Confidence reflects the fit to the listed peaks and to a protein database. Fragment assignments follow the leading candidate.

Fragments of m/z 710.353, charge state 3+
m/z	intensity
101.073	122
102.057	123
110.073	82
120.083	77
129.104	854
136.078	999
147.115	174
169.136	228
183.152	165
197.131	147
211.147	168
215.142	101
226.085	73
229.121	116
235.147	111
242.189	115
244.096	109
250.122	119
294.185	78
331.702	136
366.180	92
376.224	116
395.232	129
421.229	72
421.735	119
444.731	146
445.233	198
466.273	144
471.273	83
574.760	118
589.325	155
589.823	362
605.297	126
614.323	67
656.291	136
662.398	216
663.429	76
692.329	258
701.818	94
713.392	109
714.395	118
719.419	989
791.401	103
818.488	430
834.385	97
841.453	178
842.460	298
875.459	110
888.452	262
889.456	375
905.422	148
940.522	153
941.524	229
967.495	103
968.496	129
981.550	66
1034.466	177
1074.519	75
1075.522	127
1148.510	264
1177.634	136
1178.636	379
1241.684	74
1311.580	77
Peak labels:
147.115,y1 +K
294.185,y2 +F
395.232,y3 +T
466.273,y4 +A
662.398,y6 +PV
331.702,y6²⁺
719.419,y7 +G
818.488,y8 +V
981.550,y9 +Y
229.121,b2 +ID
366.180,b3 +H
834.385,b7
905.422,b8 +A
1034.466,b9 +E
1148.510,b10 +N
574.760,b10²⁺
1311.580,b11 +Y
656.291,b11²⁺
129.104,y1-H2O
101.073,immonium Q
102.057,immonium E
110.073,immonium H
120.083,immonium F
136.078,immonium Y
Match: IDHPQQDAENYVGPVATFK (probable)
Modified residues: none; Elemental formula: C95H141N25O31; Cleavages seen: 13 of 18; Measured neutral mass: 2128.037 Da

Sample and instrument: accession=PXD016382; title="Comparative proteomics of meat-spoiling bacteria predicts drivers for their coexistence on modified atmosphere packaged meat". Recorded for this sample: material: bacterial cells; medium: meat simulation medium; time: exponential growth phase. The enzyme used for digestion was trypsin. Run on Q Exactive HF-X, fragmented with HCD.